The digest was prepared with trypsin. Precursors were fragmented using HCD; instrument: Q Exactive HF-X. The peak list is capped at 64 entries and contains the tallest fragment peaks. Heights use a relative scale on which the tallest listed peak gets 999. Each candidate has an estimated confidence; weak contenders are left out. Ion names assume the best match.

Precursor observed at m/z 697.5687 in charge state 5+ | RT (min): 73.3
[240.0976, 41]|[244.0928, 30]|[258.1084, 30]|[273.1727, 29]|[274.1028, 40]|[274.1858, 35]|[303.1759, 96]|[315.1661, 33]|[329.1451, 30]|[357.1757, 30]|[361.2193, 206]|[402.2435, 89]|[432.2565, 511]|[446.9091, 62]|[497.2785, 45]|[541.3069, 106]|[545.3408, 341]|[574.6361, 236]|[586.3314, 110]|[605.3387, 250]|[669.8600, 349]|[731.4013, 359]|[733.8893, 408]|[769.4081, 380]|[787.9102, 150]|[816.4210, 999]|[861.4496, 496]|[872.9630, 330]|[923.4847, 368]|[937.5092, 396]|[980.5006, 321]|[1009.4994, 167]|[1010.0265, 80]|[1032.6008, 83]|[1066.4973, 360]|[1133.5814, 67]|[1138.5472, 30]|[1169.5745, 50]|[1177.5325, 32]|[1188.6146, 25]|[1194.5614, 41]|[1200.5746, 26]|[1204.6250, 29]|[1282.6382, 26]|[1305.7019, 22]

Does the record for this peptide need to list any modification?
No, nothing to report.

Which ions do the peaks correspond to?
y15++ (816.42), y4 (432.26), b15-H2O++ (861.45), b12++ (733.89), b13++ (769.41), y17++ (923.48), y7 (731.40), b11++ (669.86), y5 (545.34), y16++ (872.96), b26+++ (980.50), b10++ (605.34), y3 (361.22), y14++ (787.91), b9++ (541.31), b11+++ (446.91), int EQ-H2O (240.10), y2 (274.19), int EQA (329.15), int EQ (258.11), int EVQ (357.18), y5++ (273.17), y11 (1188.61)

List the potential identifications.
GLREQLREVQEQATTLGTERNTLEGELASVR (firm)

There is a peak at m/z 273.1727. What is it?
The annotation at m/z 273.1727 is y5++, which stands for the last 5 residues (LASVR), charge 2+.

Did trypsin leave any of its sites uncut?
3 in total, after R3, R7 and R20.

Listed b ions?
b9, b10, b11, b12, b13 and b26.

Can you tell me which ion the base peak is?
The ion observed at m/z 816.4210 is y15++. It represents the last 15 residues (GTERNTLEGELASVR), charge 2+.